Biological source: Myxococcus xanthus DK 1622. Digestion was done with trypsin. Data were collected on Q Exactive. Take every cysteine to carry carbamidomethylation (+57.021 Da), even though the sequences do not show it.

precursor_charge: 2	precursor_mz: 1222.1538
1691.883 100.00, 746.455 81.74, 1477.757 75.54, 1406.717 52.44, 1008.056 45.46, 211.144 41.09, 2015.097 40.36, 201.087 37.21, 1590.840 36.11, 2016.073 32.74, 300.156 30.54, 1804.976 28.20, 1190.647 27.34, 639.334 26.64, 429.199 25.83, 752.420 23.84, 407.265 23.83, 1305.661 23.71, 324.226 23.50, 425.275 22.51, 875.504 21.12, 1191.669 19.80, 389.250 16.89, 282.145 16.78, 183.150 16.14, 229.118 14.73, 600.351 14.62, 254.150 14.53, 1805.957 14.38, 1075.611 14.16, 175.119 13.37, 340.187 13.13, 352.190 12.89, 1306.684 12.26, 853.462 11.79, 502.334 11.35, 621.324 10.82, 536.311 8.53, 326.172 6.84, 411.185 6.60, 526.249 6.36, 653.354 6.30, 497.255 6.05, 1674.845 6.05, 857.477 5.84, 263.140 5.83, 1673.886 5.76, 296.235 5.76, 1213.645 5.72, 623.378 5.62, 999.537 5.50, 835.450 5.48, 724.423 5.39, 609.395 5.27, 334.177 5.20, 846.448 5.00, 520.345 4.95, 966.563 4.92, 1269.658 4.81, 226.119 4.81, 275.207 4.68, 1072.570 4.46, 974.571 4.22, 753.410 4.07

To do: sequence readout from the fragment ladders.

Given a precursor m/z of 1222.1538 and a charge of 2+, the neutral mass equals 2442.293 Da.

y series, read from the C-terminus, starting from water plus a proton (19.018):
y2 275.207: +256.189 = a mass that would fit K + K
y3 389.250: +114.043 = N
y4 502.334: +113.084 = L/I
y6 746.455: +244.121 = tentatively F + P, or L/I + M, order unknown
y7 875.504: +129.049 = E
y8 974.571: +99.067 = V
y9 1075.611: +101.040 = T
y10 1190.647: +115.036 = D
y11 1305.661: +115.014 = D
y12 1406.717: +101.056 = T
y13 1477.757: +71.040 = A
y14 1590.840: +113.083 = L/I
y15 1691.883: +101.043 = T
y16 1804.976: +113.093 = L/I
y18 2015.097: +210.121 = tentatively L/I + P, order unknown
What remains between the final y ion and the whole peptide (MH+)? 428.20 = a gap (residues unknown)

b series, reading in from the N-terminus, initial value a proton (1.007):
b2 201.087: +200.080 = tentatively A + E, order unknown
b3 300.156: +99.069 = V
b4 429.199: +129.043 = E
b5 526.249: +97.050 = P
b6 639.334: +113.085 = L/I
b7 752.420: +113.086 = L/I
b8 853.462: +101.042 = T
b9 966.563: +113.101 = L/I

The steps fix (200.080 Da)VEPLLTLATDDTVE(244.121 Da)LN(256.189 Da), where a mass stands for residues that they leave open. Read L as L or I.

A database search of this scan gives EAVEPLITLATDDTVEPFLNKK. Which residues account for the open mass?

Gap 200.080 -> EA (200.080)
Gap 244.121 -> PF (244.121)
Gap 256.189 -> KK (256.190)
Its calculated mass is 2442.289 Da, and the precursor gives 2442.293.

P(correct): 99%
Peaks accounted for:
internal PL-CO	183.150
b2+	201.087
internal PL	211.144
internal VE	229.118
y2+	275.207
b3-H2O+	282.145
b3+	300.156
internal PLI	324.226
internal VEP	326.172
internal EPL	340.187
y3+	389.250
b4-H2O+	411.185
internal PLIT	425.275
b4+	429.199
y4+	502.334
b5+	526.249
internal PFLNK	600.351
internal PLITLA	609.395
b6-H2O+	621.324
b6+	639.334
a7+	724.423
y6+	746.455
b7+	752.420
b8-H2O+	835.450
y15++	846.448
b8+	853.462
y7-H2O+	857.477
y7+	875.504
b9+	966.563
y8+	974.571
y18-NH3++	999.537
y18++	1008.056
y19++	1072.570
y9+	1075.611
y10+	1190.647
precursor-NH3++	1213.645
y11+	1305.661
y12+	1406.717
y13+	1477.757
y14+	1590.840
y15-H2O+	1673.886
y15-NH3+	1674.845
y15+	1691.883
y16+	1804.976
y18+	2015.097